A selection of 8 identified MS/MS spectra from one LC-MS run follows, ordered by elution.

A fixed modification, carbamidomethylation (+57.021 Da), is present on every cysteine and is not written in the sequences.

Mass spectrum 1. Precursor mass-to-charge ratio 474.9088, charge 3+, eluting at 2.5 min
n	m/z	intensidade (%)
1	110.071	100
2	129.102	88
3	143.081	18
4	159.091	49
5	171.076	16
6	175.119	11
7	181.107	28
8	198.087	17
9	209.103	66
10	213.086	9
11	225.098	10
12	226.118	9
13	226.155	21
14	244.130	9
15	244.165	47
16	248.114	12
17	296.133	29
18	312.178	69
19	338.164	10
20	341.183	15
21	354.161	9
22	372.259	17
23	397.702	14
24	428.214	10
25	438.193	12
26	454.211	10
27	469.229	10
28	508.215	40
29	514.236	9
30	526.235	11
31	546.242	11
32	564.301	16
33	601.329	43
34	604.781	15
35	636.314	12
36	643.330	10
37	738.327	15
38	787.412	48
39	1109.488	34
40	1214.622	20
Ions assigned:
y2: 244.165
y3: 372.259
y5: 601.329
y6: 787.412
y9 2+: 564.301
y10: 1214.622
y11 2+: 643.330
b2: 209.103
b3: 296.133
b5: 508.215
b6: 636.314
b9 2+: 526.235
y1-H2O: 129.102
y2-H2O: 226.155
a2: 181.107
precursor-NH3 3+: 469.229
internal PD: 213.086
internal DK: 244.130
internal PDK: 341.183
internal SPDK: 428.214
imm H: 110.071
imm W: 159.091
Peptide: HASPDKWNDKPK 0.99

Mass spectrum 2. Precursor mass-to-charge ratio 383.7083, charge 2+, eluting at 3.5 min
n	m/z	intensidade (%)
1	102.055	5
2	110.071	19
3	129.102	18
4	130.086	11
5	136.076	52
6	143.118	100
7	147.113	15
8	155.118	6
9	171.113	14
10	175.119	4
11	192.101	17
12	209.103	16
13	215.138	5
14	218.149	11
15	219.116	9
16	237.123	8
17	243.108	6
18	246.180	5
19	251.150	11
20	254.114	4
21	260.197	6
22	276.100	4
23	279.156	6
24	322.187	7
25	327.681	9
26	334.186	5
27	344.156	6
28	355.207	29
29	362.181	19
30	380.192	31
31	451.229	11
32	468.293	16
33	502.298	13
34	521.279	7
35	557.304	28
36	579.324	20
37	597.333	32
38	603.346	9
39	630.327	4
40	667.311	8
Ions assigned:
y1: 147.113
y2: 260.197
y5: 502.298
y6: 603.346
y1-H2O: 129.102
y1-NH3: 130.086
a2: 237.123
imm Y: 136.076
Peptide: YTGANLK 0.95

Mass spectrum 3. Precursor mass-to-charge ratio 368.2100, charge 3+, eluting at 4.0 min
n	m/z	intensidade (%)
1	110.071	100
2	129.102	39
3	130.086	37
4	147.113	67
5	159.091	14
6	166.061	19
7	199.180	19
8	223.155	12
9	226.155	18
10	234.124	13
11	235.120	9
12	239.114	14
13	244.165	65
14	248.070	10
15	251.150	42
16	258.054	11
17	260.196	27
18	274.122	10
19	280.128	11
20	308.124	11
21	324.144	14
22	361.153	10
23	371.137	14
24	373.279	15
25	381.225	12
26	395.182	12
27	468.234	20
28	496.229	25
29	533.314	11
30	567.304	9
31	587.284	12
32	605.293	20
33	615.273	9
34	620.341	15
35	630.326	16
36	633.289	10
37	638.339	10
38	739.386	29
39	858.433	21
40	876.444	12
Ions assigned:
y1: 147.113
y2: 244.165
y3: 381.225
y4: 567.304
y5: 638.339
y6: 739.386
y7: 876.444
y1-H2O: 129.102
y1-NH3: 130.086
y2-H2O: 226.155
y7-H2O: 858.433
a2: 199.180
internal LH-CO: 223.155
internal HP: 235.120
internal HT: 239.114
internal LH: 251.150
internal WH: 324.144
internal AWH: 395.182
internal HTAW: 496.229
imm H: 110.071
imm W: 159.091
Peptide: ILHTAWHPK 0.99

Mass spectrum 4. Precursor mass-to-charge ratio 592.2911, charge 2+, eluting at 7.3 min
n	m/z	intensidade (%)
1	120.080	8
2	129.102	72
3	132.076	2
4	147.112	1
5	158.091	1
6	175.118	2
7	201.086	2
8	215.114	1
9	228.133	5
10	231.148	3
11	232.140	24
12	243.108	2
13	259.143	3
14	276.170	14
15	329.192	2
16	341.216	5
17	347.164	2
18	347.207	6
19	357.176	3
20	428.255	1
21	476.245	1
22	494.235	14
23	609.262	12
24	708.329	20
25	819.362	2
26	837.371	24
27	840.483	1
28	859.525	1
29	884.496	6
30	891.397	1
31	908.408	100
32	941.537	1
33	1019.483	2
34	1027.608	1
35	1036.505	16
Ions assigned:
y1: 175.118
y2: 232.140
y3: 347.164
y4: 494.235
y5: 609.262
y6: 708.329
y7: 837.371
y8: 908.408
y9: 1036.505
b2: 276.170
b3: 347.207
b4: 476.245
y1-NH3: 158.091
y2-NH3: 215.114
y7-H2O: 819.362
y9-NH3: 1019.483
b2-NH3: 259.143
b3-H2O: 329.192
internal AE: 201.086
imm F: 120.080
Peptide: FKAEVDFDGR 0.99

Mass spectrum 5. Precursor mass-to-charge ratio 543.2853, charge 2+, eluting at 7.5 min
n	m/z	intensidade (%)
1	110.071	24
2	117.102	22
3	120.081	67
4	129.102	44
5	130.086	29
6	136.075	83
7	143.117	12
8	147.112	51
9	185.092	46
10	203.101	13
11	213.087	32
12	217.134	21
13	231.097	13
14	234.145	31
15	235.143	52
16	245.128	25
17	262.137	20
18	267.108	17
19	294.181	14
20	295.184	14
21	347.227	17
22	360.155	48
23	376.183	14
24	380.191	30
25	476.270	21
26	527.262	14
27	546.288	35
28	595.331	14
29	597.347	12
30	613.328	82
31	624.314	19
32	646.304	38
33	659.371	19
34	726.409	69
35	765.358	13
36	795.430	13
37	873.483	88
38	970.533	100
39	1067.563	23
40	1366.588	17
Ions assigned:
y1: 147.112
y2: 234.145
y3: 347.227
y4: 476.270
y5: 613.328
y6: 726.409
y7: 873.483
y8: 970.533
b2: 213.087
b3: 360.155
y1-H2O: 129.102
y1-NH3: 130.086
a2: 185.092
internal PF-CO: 217.134
internal PF: 245.128
internal HE: 267.108
internal IHE: 380.191
internal FIHE: 527.262
internal PFIHE: 624.314
imm H: 110.071
imm F: 120.081
Peptide: DPFIHEISK 0.99

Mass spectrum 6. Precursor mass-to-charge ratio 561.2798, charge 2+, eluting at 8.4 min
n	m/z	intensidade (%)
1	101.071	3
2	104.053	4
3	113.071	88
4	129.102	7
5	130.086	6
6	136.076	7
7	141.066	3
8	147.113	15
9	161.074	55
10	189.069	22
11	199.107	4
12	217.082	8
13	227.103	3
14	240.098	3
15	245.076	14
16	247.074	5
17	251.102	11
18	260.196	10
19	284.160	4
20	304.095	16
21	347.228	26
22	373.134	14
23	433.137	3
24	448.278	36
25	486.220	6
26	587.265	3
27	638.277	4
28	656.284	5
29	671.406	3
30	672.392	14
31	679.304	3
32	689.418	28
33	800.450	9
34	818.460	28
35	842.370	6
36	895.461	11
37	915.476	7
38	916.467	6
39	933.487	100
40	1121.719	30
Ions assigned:
y1: 147.113
y2: 260.196
y3: 347.228
y4: 448.278
y6: 689.418
y7: 818.460
y8: 933.487
b2: 189.069
b3: 304.095
b4: 433.137
y1-H2O: 129.102
y1-NH3: 130.086
y6-H2O: 671.406
y6-NH3: 672.392
y7-H2O: 800.450
y8-H2O: 915.476
y8-NH3: 916.467
a2: 161.074
internal DE-CO: 217.082
internal DE: 245.076
internal MD: 247.074
internal DEQ: 373.134
internal DEQL: 486.220
imm Q: 101.071
imm M: 104.053
Peptide: GMDEQLTSLK 0.99

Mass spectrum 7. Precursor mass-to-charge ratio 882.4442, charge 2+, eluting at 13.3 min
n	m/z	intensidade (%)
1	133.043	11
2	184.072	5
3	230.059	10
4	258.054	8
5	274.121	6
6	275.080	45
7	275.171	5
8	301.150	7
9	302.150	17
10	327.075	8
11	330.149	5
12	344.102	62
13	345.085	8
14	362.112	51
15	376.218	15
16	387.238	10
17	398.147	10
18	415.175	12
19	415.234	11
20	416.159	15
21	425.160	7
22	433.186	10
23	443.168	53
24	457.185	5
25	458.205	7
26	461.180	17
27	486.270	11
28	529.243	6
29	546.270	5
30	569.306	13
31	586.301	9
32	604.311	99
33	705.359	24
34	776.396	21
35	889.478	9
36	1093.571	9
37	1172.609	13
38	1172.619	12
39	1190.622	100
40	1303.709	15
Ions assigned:
y2: 275.171
y3: 376.218
y5: 604.311
y6: 705.359
y7: 776.396
y8: 889.478
y10: 1093.571
y11: 1190.622
y12: 1303.709
b2: 275.080
b3: 362.112
b4: 461.180
y5-H2O: 586.301
y11-H2O: 1172.609
b2-NH3: 258.054
b3-H2O: 344.102
b3-NH3: 345.085
b4-H2O: 443.168
a1: 133.043
a4: 433.186
internal NSV: 301.150
internal PGF: 302.150
internal TPM: 330.149
internal LPGF: 415.234
internal PMTQ: 458.205
internal PGFIA: 486.270
Peptide: CNSVLPGFIATPMTQK 0.99

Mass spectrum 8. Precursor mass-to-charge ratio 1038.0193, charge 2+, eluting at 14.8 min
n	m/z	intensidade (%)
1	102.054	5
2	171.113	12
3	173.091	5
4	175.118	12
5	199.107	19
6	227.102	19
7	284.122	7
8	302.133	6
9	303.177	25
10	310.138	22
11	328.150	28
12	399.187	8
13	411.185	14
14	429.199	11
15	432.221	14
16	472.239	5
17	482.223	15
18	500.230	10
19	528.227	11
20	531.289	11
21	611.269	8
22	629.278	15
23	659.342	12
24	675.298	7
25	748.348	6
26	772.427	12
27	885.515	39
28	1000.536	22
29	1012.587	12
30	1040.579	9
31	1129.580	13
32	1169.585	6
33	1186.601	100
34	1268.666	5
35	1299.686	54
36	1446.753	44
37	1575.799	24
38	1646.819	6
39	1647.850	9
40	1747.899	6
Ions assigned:
y1: 175.118
y2: 303.177
y3: 432.221
y4: 531.289
y5: 659.342
y6: 772.427
y7: 885.515
y8: 1000.536
y9: 1129.580
y10: 1186.601
y11: 1299.686
y12: 1446.753
y13: 1575.799
y14: 1646.819
y15: 1747.899
b2: 199.107
b3: 328.150
b4: 429.199
b5: 500.230
b6: 629.278
y10-NH3: 1169.585
b3-H2O: 310.138
b4-H2O: 411.185
b5-H2O: 482.223
b6-H2O: 611.269
a2: 171.113
a5: 472.239
internal TA: 173.091
internal PE: 227.102
internal ETA-H2O: 284.122
internal ETA: 302.133
internal PETA: 399.187
internal PETAE: 528.227
internal PETAEF: 675.298
imm E: 102.054
Peptide: TPETAEFLGEDLLQVEQR 0.99

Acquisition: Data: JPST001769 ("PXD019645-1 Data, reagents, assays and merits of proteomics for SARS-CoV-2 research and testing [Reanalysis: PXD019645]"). The data also served to build spectral libraries for DIA and PRM assays of SARS-CoV-2 proteins. Cell line proteomes, likely fractionated for deep coverage and in part stable isotope labelled; LC-MS/MS on Orbitrap Fusion Lumos; reprocessed with MaxQuant. Proteolytic enzyme: trypsin. The measurements were made on Orbitrap Fusion Lumos.